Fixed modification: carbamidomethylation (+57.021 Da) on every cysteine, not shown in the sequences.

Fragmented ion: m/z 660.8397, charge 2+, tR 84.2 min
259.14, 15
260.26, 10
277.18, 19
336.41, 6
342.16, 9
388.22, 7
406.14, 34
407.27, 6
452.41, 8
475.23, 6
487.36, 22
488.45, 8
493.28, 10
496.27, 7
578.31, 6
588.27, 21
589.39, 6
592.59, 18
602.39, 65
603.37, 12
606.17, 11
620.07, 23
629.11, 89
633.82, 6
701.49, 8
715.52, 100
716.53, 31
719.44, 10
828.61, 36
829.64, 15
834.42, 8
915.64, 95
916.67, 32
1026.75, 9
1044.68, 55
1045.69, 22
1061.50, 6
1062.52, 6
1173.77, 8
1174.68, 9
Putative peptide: M[Oxidation]EESLLDNIIK 99%
PTMs: oxidation on M1
Precursor mass error: +0.4 ppm
Share of listed intensity explained: 78%
From protein: ATP F0F1 synthase subunit alpha (FEF30_02985, A0ABD4SWP4)
Measured neutral mass: 1319.665 Da
Ions assigned:
259.14,b2-H2O
260.26,y2
277.18,b2
388.22,b3-H2O
406.14,b3
407.27,b3 M+1
475.23,b4-H2O
487.36,y4
488.45,y4 M+1
493.28,b4
588.27,b5-H2O
589.39,b5-H2O M+1
602.39,y5
603.37,y5 M+1
701.49,b6-H2O
715.52,y6
716.53,y6 M+1
719.44,b6
828.61,y7
829.64,y7 M+1
834.42,b7
915.64,y8
916.67,y8 M+1
1026.75,y9-H2O
1044.68,y9
1045.69,y9 M+1
1061.50,b9
1173.77,y10
1174.68,b10

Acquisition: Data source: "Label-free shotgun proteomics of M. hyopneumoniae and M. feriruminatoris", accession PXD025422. The study's record names Mesomycoplasma hyopneumoniae 232 and Mycoplasma feriruminatoris. Recorded for this sample: strain: 232; material: cells; medium: Hayflick medium without glucose with 0.5% sodium pyruvate; time: 48 h growth. Proteins were proteolysed with trypsin. Setup: LTQ Orbitrap Velos, CID. Fragment m/z values are accurate only to about 0.5.